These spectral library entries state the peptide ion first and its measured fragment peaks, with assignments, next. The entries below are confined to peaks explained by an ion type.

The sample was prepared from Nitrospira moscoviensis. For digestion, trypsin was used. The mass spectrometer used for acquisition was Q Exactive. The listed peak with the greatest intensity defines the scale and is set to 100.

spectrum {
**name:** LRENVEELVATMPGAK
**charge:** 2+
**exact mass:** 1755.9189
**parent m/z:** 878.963
# ProductMz	int	annotation
129.101	16.9	y1-H2O
130.086	6.5	y1-NH3
147.111	15.1	y1
155.081	13.9	PG internal
218.148	16.6	y2
226.117	22.7	PGA internal
275.171	9.9	y3
286.121	6.5	MPG internal
354.210	10.2	y4-H2O
372.222	100.0	y4
492.259	15.2	b8^2+
503.263	14.6	y5
577.311	6.1	b10^2+
675.347	11.1	y7
741.375	6.7	b6
870.432	18.9	b7
983.514	24.1	b8
1082.581	11.4	b9
1236.643	10.8	b11-H2O
1254.670	16.8	b11
1357.706	37.7	a12
1385.698	23.1	b12
}
Certainty: very strong, 99%